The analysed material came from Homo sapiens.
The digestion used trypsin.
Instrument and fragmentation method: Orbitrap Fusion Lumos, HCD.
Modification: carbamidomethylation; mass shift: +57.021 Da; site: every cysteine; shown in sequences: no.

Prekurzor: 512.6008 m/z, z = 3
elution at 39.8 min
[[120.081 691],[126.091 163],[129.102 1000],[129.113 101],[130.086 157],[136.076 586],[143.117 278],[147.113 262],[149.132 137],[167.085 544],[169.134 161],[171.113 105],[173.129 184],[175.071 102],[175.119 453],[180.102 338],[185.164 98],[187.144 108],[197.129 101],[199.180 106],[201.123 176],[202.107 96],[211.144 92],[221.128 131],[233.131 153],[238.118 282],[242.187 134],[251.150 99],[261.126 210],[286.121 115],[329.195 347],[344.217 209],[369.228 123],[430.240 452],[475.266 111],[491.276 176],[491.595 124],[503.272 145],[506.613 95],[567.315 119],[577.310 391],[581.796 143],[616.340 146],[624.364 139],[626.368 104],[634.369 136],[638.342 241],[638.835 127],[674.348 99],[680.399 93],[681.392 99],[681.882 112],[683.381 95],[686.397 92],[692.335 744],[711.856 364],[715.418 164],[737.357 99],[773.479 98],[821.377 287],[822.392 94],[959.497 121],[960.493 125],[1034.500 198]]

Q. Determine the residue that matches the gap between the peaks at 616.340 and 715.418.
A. A gap of 99.078 fits valine (V), residue mass 99.068.

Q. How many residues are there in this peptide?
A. Peptide length = 13 residues.

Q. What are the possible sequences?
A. IM(+15.99)LKNVEDFTGPR (99%)

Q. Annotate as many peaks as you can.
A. 120.081 [imm. F]; 129.113 [imm. R]; 175.119 [y1]; 197.129 [b2-CH4SO]; 233.131 [a2]; 261.126 [b2]; 329.195 [y3]; 430.240 [y4]; 577.310 [y5]; 581.796 [y10++]; 616.340 [b5]; 638.342 [y11++]; 692.335 [y6]; 711.856 [y12++]; 715.418 [b6]; 821.377 [y7]; 959.497 [b8]; 960.493 [b8 M+1]; 1034.500 [y9]